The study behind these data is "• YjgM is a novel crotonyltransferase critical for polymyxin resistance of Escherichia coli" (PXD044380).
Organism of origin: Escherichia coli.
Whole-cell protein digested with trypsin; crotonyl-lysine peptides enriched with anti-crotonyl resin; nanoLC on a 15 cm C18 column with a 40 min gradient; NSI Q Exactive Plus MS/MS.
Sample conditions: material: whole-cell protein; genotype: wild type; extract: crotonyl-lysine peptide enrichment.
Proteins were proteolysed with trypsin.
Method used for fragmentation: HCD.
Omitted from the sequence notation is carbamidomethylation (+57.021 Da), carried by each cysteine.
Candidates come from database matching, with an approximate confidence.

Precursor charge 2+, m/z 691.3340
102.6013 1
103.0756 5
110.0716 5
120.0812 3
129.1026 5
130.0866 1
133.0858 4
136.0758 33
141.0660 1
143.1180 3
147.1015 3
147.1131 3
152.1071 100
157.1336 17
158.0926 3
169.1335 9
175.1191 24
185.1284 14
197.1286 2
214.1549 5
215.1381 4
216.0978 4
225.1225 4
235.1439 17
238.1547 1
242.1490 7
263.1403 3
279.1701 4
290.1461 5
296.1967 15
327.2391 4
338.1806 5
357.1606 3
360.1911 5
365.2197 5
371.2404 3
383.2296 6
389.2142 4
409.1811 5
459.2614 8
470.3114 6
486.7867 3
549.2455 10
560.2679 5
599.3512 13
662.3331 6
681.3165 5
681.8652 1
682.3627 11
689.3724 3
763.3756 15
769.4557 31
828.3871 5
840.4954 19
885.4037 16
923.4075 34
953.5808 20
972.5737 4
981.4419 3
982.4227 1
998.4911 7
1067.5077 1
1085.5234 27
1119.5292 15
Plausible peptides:
- VYK(cr)CTLCVDR (confidence 99%)
Modifications: crotonylation on K3
Chemical formula: C59H96N16O18S2
Error: +0.3 ppm
Matched intensity: 29%
Backbone bonds with an ion: 8 of 9
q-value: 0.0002
Observed mass: 1380.653 Da
Fragment assignments: 175.1191 (y1), 290.1461 (y2), 389.2142 (y3), 549.2455 (y4), 662.3331 (y5), 763.3756 (y6), 923.4075 (y7), 1119.5292 (y8), 560.2679 (y8 2+), 263.1403 (b2), 459.2614 (b3), 158.0926 (y1-NH3), 235.1439 (a2), 136.0758 (immonium Y)